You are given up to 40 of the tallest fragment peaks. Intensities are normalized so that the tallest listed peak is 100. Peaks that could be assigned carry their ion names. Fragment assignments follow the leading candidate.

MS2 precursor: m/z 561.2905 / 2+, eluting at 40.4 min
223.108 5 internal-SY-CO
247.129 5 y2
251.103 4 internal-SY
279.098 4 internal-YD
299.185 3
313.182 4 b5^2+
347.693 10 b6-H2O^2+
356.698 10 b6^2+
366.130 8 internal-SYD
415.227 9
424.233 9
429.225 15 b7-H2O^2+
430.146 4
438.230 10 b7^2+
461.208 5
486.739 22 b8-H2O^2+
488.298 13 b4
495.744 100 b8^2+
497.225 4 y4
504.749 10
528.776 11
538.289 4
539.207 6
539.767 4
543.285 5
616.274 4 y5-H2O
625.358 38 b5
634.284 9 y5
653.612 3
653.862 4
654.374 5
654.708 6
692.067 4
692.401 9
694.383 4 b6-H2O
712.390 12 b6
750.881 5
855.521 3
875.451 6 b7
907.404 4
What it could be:
  ARFLHSYDL (high, 99%)
Theoretical neutral mass: 1120.5665 Da | Intensity explained: 72% | Cleavages seen: 5 of 8 | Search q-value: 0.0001 | From protein: Zinc finger and BTB domain-containing protein 7B (ZBTB7B, O15156) | Protein positions: 409-417 | Protein's organism: Homo sapiens | Precursor neutral mass: 1120.566 Da | Order not fixed by the main ion series: A1-L4

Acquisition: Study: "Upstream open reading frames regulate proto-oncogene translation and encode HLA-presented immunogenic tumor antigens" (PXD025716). Sample organism: Homo sapiens. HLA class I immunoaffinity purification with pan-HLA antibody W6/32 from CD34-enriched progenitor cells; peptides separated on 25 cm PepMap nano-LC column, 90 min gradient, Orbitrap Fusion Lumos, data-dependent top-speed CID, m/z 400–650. Peptides analyzed as is, no protease digest. Dissociation method: CID.